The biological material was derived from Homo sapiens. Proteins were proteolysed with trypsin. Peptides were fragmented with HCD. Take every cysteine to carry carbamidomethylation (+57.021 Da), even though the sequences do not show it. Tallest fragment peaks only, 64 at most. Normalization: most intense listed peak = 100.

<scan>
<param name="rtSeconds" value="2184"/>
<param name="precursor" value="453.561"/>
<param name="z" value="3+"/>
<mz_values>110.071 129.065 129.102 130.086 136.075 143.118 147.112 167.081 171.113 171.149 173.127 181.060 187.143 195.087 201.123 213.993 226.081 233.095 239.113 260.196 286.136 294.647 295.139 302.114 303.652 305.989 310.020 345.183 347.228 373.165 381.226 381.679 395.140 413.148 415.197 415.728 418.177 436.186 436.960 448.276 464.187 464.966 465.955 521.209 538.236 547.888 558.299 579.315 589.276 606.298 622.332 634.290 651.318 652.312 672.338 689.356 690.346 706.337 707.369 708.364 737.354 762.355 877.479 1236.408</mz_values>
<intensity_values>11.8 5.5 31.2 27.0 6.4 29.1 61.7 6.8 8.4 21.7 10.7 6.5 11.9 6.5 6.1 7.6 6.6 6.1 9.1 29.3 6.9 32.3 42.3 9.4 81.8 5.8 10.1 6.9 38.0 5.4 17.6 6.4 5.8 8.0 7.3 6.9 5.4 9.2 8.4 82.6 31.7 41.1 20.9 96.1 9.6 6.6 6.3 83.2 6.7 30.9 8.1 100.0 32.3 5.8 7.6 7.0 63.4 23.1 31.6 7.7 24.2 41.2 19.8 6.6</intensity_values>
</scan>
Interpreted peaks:
147.112  y1 +K
260.196  y2 +I
347.228  y3 +S
448.276  y4 +T
579.315  y5 +M
707.369  y6 +Q
877.479  y8 +GI
558.299  y10++ +TH
129.102  y1-H2O
130.086  y1-NH3
689.356  y6-H2O
690.346  y6-NH3
345.183  y6-H2O++
226.081  b2-H2O
464.187  b4-H2O
521.209  b5-H2O
634.290  b6-H2O
762.355  b7-H2O
381.679  b7-H2O++
143.118  int GI-CO
171.113  int GI
173.127  int SI-CO
195.087  int HG
201.123  int SI
233.095  int MT
239.113  int TH
110.071  imm. H
Likeliest peptide: Q[Deamidated]NTHGIQMTSIK
Confidence: moderate
Other possibilities: QN[Deamidated]THGIQMTSIK, very low
These differ only in where the modification sits.
Taxon: Homo sapiens